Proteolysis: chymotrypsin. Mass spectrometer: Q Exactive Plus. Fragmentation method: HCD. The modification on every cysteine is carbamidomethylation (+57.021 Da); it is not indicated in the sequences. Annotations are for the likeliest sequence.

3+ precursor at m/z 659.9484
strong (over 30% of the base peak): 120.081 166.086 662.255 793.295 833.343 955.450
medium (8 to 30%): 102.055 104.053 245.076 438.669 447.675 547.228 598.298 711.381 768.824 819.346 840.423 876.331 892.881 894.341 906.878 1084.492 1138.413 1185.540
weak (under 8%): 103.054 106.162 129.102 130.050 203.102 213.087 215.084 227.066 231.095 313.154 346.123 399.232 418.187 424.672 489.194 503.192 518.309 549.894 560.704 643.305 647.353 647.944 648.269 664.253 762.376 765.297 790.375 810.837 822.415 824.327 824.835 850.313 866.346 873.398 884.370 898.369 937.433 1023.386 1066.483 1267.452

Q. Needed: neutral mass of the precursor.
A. Mass (neutral) 1976.823 Da, computed as (m/z − 1.00728) × 3.

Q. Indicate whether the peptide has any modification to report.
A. Negative.

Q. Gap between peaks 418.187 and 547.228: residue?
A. With a residue mass of 129.043, glutamate (E) matches the gap of 129.041.

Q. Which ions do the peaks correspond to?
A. 166.086 y1 +F | 313.154 y2 +F | 598.298 y4 +RE | 711.381 y5 +L | 840.423 y6 +E | 955.450 y7 +D | 1084.492 y8 +E | 1185.540 y9 +T | 418.187 b3 +RCT | 547.228 b4 +E | 662.255 b5 +D | 793.295 b6 +M | 894.341 b7 +T | 447.675 b7^2+ | 1023.386 b8 +E | 1138.413 b9 +D | 1267.452 b10 +E | 768.824 b12^2+ +LR | 833.343 b13^2+ +E | 906.878 b14^2+ +F | 822.415 y6-H2O | 937.433 y7-H2O | 1066.483 y8-H2O | 876.331 b7-H2O | 438.669 b7-H2O^2+ | 503.192 b8-H2O^2+ | 560.704 b9-H2O^2+ | 824.835 b13-NH3^2+ | 898.369 b14-NH3^2+ | 765.297 a6 | 866.346 a7 | 203.102 TE-CO internal | 213.087 TE-H2O internal | 227.066 ED-H2O internal | 231.095 TE internal | 245.076 ED internal | 346.123 TED internal | 399.232 ELR internal | 102.055 imm. E | 104.053 imm. M | 120.081 imm. F

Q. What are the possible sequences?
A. RCTEDMTEDELREFF - confident, 99%

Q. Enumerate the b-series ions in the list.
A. b3, b4, b5, b6, b7, b8, b9, b10, b12, b13 and b14.

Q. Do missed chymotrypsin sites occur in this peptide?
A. 2 left uncut: after L11 and F14.

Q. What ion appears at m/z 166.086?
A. The peak at m/z 166.086 belongs to y1, i.e. the last residue (F), charge 1+.

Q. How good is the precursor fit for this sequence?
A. Computed m/z 659.9488, giving -0.5 ppm error.